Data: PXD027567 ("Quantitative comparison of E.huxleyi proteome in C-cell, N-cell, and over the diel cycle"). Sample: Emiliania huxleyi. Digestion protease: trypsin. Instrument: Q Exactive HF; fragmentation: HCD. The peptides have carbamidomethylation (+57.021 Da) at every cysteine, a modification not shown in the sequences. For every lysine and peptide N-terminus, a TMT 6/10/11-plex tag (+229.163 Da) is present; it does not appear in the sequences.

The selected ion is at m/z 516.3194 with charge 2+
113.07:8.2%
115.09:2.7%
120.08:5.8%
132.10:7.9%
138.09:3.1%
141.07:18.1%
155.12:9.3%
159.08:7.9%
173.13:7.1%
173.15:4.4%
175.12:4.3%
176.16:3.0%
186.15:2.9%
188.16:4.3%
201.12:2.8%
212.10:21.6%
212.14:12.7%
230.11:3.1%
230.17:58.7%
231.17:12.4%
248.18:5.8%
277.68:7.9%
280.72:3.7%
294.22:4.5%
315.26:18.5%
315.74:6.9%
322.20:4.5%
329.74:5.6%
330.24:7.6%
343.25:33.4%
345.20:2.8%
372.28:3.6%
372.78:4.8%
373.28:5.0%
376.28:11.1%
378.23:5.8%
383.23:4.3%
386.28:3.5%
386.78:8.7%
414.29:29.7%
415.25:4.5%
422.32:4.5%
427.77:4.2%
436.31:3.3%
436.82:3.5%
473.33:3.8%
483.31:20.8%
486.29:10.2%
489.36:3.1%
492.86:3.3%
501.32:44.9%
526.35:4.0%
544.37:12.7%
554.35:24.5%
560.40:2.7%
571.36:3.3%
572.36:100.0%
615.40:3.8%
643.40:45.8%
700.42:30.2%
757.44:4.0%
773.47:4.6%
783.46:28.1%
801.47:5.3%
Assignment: IASAAGTVL, probability 99%
PTMs: only the fixed ones
Theoretical neutral mass: 1030.6226 Da
Precursor mass error: +1.6 ppm
Intensity explained: 72%
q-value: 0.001
Order not fixed by the main ion series: none
Fragment assignments: 132.10 = y1, 231.17 = y2, 343.25 = b1, 414.29 = b2, 501.32 = b3, 572.36 = b4, 643.40 = b5, 700.42 = b6, 801.47 = b7, 483.31 = b3-H2O, 554.35 = b4-H2O, 783.46 = b7-H2O, 315.26 = a1, 473.33 = a3, 544.37 = a4, 615.40 = a5, 773.47 = a7, 141.07 = int AS-H2O, 159.08 = int AS, 173.13 = int TV-CO, 201.12 = int TV, 212.10 = int ASA-H2O, 230.11 = int ASA, 230.17 = cleaved tag